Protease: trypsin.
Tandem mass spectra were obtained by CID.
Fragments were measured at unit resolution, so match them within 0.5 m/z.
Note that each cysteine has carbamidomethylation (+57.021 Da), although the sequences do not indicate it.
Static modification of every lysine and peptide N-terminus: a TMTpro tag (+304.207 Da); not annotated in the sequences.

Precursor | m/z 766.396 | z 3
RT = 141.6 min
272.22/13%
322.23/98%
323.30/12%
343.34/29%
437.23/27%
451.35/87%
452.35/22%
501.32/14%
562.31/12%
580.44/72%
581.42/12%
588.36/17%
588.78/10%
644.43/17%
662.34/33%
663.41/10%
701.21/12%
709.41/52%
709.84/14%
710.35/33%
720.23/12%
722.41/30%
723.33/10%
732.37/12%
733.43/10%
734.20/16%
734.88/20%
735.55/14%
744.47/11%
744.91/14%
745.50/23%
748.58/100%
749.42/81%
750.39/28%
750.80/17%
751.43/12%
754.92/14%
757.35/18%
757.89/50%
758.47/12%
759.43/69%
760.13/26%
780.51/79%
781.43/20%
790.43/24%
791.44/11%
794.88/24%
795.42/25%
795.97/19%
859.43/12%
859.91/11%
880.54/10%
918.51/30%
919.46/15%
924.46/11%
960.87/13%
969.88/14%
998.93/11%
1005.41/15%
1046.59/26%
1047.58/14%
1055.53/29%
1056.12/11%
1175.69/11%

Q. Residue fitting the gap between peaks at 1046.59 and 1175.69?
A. The distance between the peaks is 129.10, which fits the residue mass of glutamate (E), 129.04.

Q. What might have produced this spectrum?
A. DLEQGAQEDQVAEEK
Est. probability: 0.99

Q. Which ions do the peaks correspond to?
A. {"451.35": "y1", "780.51": "y4", "580.44": "y2", "759.43": "b11^2+", "709.41": "y3", "662.34": "b3", "918.51": "b6", "1046.59": "b7", "790.43": "b4", "794.88": "b12^2+", "452.35": "y1 13C", "781.43": "y4 13C", "588.36": "b8^2+", "644.43": "b3-H2O", "919.46": "b6 13C", "709.84": "b10^2+", "1047.58": "b7 13C", "859.43": "b13^2+", "581.42": "y2 13C", "791.44": "b4 13C", "1175.69": "b8", "663.41": "b3 13C"}